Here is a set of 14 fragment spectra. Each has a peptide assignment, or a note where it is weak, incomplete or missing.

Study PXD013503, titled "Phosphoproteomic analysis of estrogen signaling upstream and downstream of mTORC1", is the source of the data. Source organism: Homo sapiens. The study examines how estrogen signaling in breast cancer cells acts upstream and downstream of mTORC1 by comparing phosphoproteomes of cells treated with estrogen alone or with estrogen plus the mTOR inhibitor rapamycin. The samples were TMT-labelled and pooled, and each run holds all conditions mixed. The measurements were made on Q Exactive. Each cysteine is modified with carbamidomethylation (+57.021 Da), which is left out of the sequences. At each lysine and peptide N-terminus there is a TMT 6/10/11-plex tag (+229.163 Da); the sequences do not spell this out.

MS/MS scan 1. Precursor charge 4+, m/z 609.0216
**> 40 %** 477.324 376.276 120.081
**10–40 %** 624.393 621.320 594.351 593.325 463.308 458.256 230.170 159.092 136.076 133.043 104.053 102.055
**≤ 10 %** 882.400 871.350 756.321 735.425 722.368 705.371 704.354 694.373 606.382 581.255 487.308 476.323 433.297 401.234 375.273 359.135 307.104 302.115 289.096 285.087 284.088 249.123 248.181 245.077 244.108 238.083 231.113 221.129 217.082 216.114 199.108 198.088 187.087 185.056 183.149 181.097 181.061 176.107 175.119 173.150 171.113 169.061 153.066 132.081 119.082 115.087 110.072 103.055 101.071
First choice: no peptide assigned
Neutral mass: 2432.057 Da

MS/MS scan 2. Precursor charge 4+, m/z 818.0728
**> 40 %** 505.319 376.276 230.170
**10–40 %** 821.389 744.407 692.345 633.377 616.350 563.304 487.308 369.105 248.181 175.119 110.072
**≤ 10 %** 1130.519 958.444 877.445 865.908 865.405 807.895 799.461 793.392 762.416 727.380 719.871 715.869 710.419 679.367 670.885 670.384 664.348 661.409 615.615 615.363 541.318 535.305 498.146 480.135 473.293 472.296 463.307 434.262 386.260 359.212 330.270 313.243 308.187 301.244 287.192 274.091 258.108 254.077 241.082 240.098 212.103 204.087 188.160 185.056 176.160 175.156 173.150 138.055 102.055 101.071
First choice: GFEEEHKDS[Phospho]DDDS[Phospho]S[Phospho]DDEQEK picked at isotope +1
Est. probability: 99%
Neutral mass: 3268.262 Da (M+1 peak)
Explained peaks: Imm-Q (101.071) | Imm-E (102.055) | Imm-H (110.072) | whole tag (230.170) | int(EQ-H2O) (240.098) | int(EQ) (258.108) | b1 (287.192) | y3-H2O 2+ (308.187) | y1 (376.276) | b2 (434.262) | int(KD) (473.293) | y2-H2O (487.308) | y2 (505.319) | a3 (535.305) | b3 (563.304) | y3-H2O (615.363) | y3-NH3 (616.350) | y3 (633.377) | a4 (664.348) | b4 (692.345) | b8 2+ (715.869) | y4-H2O (744.407) | y4 (762.416) | a5 (793.392) | b10-H3PO4 2+ (807.895) | b5 (821.389) | b11-H3PO4 2+ (865.405) | b11-H3PO4 2+ isotope (865.908) | y5 (877.445) | b6 (958.444)

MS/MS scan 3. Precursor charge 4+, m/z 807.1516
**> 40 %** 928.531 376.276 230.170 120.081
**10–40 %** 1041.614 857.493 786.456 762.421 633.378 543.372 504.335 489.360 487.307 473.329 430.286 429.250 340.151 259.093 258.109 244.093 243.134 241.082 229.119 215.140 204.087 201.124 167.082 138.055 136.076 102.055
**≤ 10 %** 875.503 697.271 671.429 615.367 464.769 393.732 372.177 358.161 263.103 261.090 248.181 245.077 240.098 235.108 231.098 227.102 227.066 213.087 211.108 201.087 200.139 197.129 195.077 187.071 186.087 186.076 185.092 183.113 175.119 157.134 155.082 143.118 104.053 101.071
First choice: SLLQDAAIEEVEMEDFDANIEEQK picked at isotope +1
Est. probability: 85%
Could also be: SLLQDAAIEEVEMEDFDAN[Deamidated]IEEQK (10%)
Neutral mass: 3224.577 Da (M+1 peak)
Explained peaks under the best match: Imm-Q (101.071) | Imm-E (102.055) | Imm-M (104.053) | Imm-F (120.081) | int(AN) (186.087) | int(DA) (187.071) | int(EV-CO) (201.124) | int(EV-H2O) (211.108) | int(IE-CO) (215.140) | int(ED-H2O) (227.066) | int(EV) (229.119) | whole tag (230.170) | int(EE-CO) (231.098) | int(DF-CO) (235.108) | int(EQ-H2O) (240.098) | int(EE-H2O) (241.082) | int(IE) (243.134) | int(QD) (244.093) | int(ED) (245.077) | int(EQ) (258.109) | int(EE) (259.093) | int(EM) (261.090) | int(DF) (263.103) | int(EEV-H2O) (340.151) | int(EEV) (358.161) | int(IEE) (372.177) | y1 (376.276) | y5-H2O 2+ (429.250) | b2 (430.286) | y2-NH3 (487.307) | y2 (504.335) | b3 (543.372) | y3-H2O (615.367) | y3 (633.378) | b4 (671.429) | y4 (762.421) | b5 (786.456) | b6 (857.493) | y5 (875.503) | b7 (928.531) | b8 (1041.614)

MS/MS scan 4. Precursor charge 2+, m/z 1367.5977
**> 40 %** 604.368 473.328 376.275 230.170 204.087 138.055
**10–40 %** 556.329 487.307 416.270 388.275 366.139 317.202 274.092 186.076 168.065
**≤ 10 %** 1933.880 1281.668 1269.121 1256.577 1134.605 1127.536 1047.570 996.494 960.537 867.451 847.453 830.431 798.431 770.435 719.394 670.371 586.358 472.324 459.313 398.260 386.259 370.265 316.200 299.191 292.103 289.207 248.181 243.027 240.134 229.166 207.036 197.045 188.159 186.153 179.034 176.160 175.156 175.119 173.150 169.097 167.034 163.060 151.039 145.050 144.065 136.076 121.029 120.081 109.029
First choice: SVAS[Phospho]NQS[Phospho]EMEFSSLQDMPK picked at isotope +1
Est. probability: 98%
Neutral mass: 2733.181 Da (M+1 peak)
Explained peaks: Imm-F (120.081) | whole tag (230.170) | a1 (289.207) | b1 (317.202) | y1 (376.275) | a2 (388.275) | b2-H2O (398.260) | b2 (416.270) | a3 (459.313) | y2 (473.328) | b3 (487.307) | b4-H3PO4 (556.329) | y3-H2O (586.358) | y3 (604.368) | b5-H3PO4 (670.371) | y4 (719.394) | b6-H3PO4 (798.431) | y5-NH3 (830.431) | y5 (847.453) | y6 (960.537) | y7 (1047.570) | y8 (1134.605) | y9 (1281.668)

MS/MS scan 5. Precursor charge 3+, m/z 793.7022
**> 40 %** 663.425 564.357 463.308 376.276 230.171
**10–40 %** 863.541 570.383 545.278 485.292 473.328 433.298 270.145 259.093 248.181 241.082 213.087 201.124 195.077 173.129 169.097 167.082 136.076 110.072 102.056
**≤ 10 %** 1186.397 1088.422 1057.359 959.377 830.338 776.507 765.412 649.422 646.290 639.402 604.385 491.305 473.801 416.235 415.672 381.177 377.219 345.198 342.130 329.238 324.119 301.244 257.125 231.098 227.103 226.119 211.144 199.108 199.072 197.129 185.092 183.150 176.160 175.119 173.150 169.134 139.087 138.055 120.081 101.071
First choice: DEGDS[Phospho]DEEETVSIVTSK picked at isotope +1
Est. probability: 99%
Neutral mass: 2378.085 Da (M+1 peak)
Explained peaks: Imm-E (102.056) | whole tag (230.171) | b1 (345.198) | y1 (376.276) | y2 (463.308) | y3 (564.357) | b4 (646.290) | y4 (663.425) | y5 (776.507) | b6-H3PO4 (830.338) | y6 (863.541) | b7-H3PO4 (959.377) | b7 (1057.359) | b8-H3PO4 (1088.422) | b8 (1186.397)

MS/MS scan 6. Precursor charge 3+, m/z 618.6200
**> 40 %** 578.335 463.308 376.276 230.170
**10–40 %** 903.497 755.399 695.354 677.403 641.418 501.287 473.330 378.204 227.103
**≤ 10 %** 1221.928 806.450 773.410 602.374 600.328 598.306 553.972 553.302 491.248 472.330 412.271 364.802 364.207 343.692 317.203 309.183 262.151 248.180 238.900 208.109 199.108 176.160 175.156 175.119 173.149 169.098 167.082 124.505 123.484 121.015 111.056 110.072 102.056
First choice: SRSGS[Phospho]S[Phospho]PEVDSK
Est. probability: 75%
Could also be: SRS[Phospho]GSS[Phospho]PEVDSK (20%)
Neutral mass: 1852.838 Da
Explained peaks under the best match: Imm-E (102.056) | whole tag (230.170) | b4 2+ (309.183) | b1 (317.203) | b5-H3PO4 2+ (343.692) | y1 (376.276) | y2 (463.308) | y3 (578.335) | b4-NH3 (600.328) | y4 (677.403) | y5 (806.450) | y6 (903.497)

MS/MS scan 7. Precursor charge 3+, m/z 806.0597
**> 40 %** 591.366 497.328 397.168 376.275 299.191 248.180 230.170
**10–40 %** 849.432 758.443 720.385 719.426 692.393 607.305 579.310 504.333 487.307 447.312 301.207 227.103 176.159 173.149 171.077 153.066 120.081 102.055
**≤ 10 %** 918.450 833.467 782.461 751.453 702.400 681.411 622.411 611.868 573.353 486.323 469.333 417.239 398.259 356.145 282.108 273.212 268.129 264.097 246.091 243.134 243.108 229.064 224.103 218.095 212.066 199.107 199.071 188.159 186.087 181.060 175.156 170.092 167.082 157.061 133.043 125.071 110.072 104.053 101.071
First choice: S[Phospho]PLIESTANMDNNQSQK picked at isotope +1
Est. probability: 98%
Neutral mass: 2415.157 Da (M+1 peak)
Explained peaks: Imm-Q (101.071) | Imm-E (102.055) | Imm-M (104.053) | int(AN) (186.087) | int(NM-CO) (218.095) | whole tag (230.170) | int(NQ) (243.108) | int(IE) (243.134) | int(NM) (246.091) | y1 (376.275) | b1 (397.168) | y5 2+ (417.239) | y2-H2O (486.323) | y2-NH3 (487.307) | y2 (504.333) | y3-H2O (573.353) | a3 (579.310) | y3 (591.366) | b3 (607.305) | b4-H3PO4 (622.411) | a4 (692.393) | y4 (719.426) | b4 (720.385) | b5-H3PO4 (751.453) | y5 (833.467) | b5 (849.432) | b6-H2O (918.450)

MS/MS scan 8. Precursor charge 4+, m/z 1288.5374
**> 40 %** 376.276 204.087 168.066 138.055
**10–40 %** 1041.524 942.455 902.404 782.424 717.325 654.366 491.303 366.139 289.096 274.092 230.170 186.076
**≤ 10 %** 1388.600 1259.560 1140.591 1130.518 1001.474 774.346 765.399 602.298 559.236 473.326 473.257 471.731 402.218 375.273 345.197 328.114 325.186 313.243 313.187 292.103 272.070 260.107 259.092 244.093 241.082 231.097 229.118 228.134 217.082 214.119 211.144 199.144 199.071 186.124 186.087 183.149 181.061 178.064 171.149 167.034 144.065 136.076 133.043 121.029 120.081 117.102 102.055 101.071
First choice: unidentified
Neutral mass: 5150.120 Da

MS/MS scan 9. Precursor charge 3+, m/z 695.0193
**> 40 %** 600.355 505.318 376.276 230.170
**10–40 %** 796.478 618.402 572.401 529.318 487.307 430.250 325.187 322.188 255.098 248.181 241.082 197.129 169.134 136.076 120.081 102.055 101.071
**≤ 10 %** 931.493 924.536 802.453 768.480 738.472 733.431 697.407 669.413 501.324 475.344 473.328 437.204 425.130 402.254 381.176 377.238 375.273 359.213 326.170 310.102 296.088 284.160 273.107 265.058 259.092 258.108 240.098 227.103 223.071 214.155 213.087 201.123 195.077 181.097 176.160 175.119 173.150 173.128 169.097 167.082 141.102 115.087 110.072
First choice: EAVAPVQEES[Phospho]DLEK picked at isotope +1
Est. probability: 99%
Neutral mass: 2082.036 Da (M+1 peak)
Explained peaks: Imm-Q (101.071) | Imm-E (102.055) | int(AP-CO) (141.102) | int(AP) (169.097) | int(PV-CO) (169.134) | int(PV) (197.129) | whole tag (230.170) | int(QE-H2O) (240.098) | int(EE-H2O) (241.082) | int(QE) (258.108) | int(EE) (259.092) | int(PVQ) (325.187) | b1 (359.213) | y1 (376.276) | a2 (402.254) | b2 (430.250) | y2-H2O (487.307) | a3 (501.324) | y2 (505.318) | b3 (529.318) | b4 (600.355) | y3 (618.402) | a5 (669.413) | b5 (697.407) | y4 (733.431) | a6 (768.480) | b6 (796.478) | y5-H3PO4 (802.453) | b7 (924.536) | y6-H3PO4 (931.493)

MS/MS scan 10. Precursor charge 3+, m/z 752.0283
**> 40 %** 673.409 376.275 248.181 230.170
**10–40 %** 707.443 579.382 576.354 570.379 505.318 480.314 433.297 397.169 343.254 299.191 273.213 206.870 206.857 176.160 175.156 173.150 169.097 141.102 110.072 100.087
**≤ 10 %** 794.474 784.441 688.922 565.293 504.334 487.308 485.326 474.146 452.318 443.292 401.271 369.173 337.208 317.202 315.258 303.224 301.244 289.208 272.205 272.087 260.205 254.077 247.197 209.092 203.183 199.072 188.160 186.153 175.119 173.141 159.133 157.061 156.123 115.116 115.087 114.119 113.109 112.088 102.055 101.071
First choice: IHVQSSS[Phospho]DSSDEPAEK
Est. probability: 25%
Could also be: IHVQSSSDS[Phospho]SDEPAEK (25%); IHVQSSSDSS[Phospho]DEPAEK (25%); IHVQSS[Phospho]SDSSDEPAEK (20%)
Neutral mass: 2253.063 Da
Explained peaks under the best match: Imm-Q (101.071) | Imm-E (102.055) | Imm-H (110.072) | whole tag (230.170) | a1 (315.258) | y4 2+ (337.208) | b1 (343.254) | y1 (376.275) | a2 (452.318) | b2 (480.314) | y2-H2O (487.308) | y2 (505.318) | y3 (576.354) | b3 (579.382) | y4 (673.409) | b4 (707.443) | y5-H2O (784.441) | b5 (794.474)

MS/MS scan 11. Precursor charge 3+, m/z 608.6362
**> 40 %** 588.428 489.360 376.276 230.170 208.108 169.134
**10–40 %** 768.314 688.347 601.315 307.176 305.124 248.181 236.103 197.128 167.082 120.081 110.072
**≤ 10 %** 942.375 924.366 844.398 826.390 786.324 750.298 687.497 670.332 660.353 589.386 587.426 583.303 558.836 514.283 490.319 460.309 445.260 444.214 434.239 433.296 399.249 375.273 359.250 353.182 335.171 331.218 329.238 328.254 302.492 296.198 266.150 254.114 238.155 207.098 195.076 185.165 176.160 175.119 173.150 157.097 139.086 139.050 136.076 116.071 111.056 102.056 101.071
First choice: TNS[Phospho]SSSS[Phospho]PVVLK
Est. probability: 70%
Could also be: TNSS[Phospho]SSS[Phospho]PVVLK (15%); TNS[Phospho]SSS[Phospho]SPVVLK (5%)
Neutral mass: 1822.887 Da
Explained peaks under the best match: int(PV-CO) (169.134) | int(PV) (197.128) | whole tag (230.170) | int(PVV) (296.198) | b1 (331.218) | y1-NH3 (359.250) | y1 (376.276) | b2 (445.260) | y2 (489.360) | b3-H3PO4 (514.283) | y3 (588.428) | b4-H3PO4 (601.315) | y4 (687.497) | b5-H3PO4 (688.347) | b5-H2O (768.314) | b5 (786.324) | b7-H3PO4 (942.375)

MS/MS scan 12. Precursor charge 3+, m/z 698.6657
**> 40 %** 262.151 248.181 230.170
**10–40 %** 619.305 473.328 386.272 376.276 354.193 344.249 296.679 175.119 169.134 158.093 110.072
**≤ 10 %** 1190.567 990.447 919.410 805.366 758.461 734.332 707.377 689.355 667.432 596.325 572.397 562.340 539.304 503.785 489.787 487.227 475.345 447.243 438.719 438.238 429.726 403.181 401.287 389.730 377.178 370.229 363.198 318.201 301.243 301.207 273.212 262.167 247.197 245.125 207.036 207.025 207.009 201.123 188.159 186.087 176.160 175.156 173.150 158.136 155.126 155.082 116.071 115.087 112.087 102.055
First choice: RHS[Phospho]DVSLANADLEDSR
Est. probability: 98%
Neutral mass: 2092.975 Da
Explained peaks: Imm-E (102.055) | Imm-H (110.072) | Imm-R-NH3 (112.087) | y1-NH3 (158.093) | y1 (175.119) | int(AN) (186.087) | int(SL) (201.123) | whole tag (230.170) | y2-NH3 (245.125) | y2 (262.151) | b2 2+ (262.167) | b3-H3PO4 2+ (296.679) | b4-H3PO4 2+ (354.193) | y3 (377.178) | b1 (386.272) | b4 2+ (403.181) | b6-H3PO4 2+ (447.243) | b6-H2O 2+ (487.227) | b7-H3PO4 2+ (503.785) | b8-H3PO4 2+ (539.304) | b9-H3PO4 2+ (596.325) | y5 (619.305) | b11-H3PO4 2+ (689.355) | b4-H3PO4 (707.377) | y6 (734.332) | y8 (919.410) | y9 (990.447) | y11 (1190.567)

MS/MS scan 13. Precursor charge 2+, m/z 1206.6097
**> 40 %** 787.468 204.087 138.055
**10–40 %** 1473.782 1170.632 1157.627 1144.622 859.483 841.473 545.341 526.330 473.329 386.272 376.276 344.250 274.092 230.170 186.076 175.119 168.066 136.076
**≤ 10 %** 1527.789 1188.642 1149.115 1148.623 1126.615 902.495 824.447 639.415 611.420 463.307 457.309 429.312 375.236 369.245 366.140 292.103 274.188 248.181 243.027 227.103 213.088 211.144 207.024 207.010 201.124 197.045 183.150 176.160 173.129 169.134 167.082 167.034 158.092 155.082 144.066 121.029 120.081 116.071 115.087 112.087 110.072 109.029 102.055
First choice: RAS[Phospho]LSDLTDLEDIEGLTVR
Est. probability: 85%
Could also be: RASLS[Phospho]DLTDLEDIEGLTVR (15%)
Neutral mass: 2411.205 Da
Explained peaks under the best match: Imm-E (102.055) | Imm-R-NH3 (112.087) | y1-NH3 (158.092) | y1 (175.119) | whole tag (230.170) | y2 (274.188) | y3 (375.236) | b1 (386.272) | a2 (429.312) | b2 (457.309) | b3-H3PO4 (526.330) | y5 (545.341) | b4-H3PO4 (639.415) | y7 (787.468) | b6-H3PO4 (841.473) | y8 (902.495) | y10-H2O (1126.615) | y10 (1144.622) | precursor-H3PO4 2+ (1157.627) | b9-H3PO4 (1170.632) | y13 (1473.782) | b12-H3PO4 (1527.789)

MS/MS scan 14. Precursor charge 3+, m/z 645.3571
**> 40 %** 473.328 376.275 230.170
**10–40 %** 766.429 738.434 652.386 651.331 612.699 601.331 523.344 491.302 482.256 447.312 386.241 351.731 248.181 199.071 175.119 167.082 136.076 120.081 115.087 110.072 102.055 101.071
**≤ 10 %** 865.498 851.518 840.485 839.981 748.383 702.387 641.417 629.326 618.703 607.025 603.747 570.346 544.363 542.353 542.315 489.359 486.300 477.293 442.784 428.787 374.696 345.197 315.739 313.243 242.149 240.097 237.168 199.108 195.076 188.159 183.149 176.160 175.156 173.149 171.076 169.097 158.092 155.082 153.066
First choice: KDS[Phospho]LSVNEFK
Est. probability: 98%
Neutral mass: 1933.049 Da
Explained peaks: Imm-E (102.055) | Imm-F (120.081) | whole tag (230.170) | b2 2+ (351.731) | y1 (376.275) | b3-H3PO4 2+ (386.241) | b4-H3PO4 2+ (442.784) | b5-H3PO4 2+ (486.300) | y2 (523.344) | precursor-H3PO4 3+ (612.699) | y3 (652.386) | y4 (766.429) | y5 (865.498)